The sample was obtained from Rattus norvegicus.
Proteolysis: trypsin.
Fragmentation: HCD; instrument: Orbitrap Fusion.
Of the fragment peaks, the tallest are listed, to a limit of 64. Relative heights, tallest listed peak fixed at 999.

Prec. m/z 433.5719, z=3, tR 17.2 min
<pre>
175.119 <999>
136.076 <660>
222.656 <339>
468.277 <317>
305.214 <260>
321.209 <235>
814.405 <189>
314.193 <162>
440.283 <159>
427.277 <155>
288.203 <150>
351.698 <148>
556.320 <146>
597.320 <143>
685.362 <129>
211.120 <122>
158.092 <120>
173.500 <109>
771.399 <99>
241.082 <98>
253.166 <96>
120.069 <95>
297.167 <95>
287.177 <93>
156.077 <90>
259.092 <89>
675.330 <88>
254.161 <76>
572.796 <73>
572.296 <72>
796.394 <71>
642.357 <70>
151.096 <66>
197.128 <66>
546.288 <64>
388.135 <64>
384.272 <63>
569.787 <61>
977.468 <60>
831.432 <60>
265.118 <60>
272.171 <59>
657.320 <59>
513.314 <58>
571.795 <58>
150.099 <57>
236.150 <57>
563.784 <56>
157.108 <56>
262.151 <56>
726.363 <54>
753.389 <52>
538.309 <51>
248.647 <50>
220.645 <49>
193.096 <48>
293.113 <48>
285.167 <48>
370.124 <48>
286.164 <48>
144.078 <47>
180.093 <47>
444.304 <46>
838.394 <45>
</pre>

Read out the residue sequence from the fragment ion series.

Precursor m/z = 433.5719, charge = 3+, neutral mass = 1297.694 Da.

y ladder (C-terminus first), start = water + proton (19.018):
y1 175.119: +156.101 = R
y3 444.304: +269.185 = a gap that may be L/I + R (this step gives no order)
y? 831.432: +387.128 = a gap, left open
Gap between the last y ion and the whole peptide (MH+): 467.27 = Y with the terminal +304.21

Stepping through the b ions from the N-terminus, beginning from a proton (1.007):
b1 468.277: +467.270 = Y with the terminal +304.21
b2 597.320: +129.043 = E
b3 726.363: +129.043 = E

The complement of y 444.304 lies 129.04 from b 726.363: E

Together the steps give (tmtpro)-YEEE{269.185}R, with each open stretch written as its mass.

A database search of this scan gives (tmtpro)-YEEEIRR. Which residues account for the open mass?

269.185: IR, 269.185 by calculation
Peptide mass: 1297.695 Da (calculated).

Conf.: 0.95
Fragment assignments:
  136.076 Y immonium
  157.108 y1-H2O
  158.092 y1-NH3
  175.119 y1
  222.656 y3++
  241.082 EE-H2O internal
  259.092 EE internal
  287.177 y4++
  305.214 intact tag
  314.193 y2-NH3
  351.698 y5++
  370.124 EEE-H2O internal
  388.135 EEE internal
  427.277 y3-NH3
  440.283 a1
  444.304 y3
  468.277 b1
  556.320 y4-NH3
  597.320 b2
  685.362 y5-NH3
  726.363 b3
  814.405 y6-NH3
  831.432 y6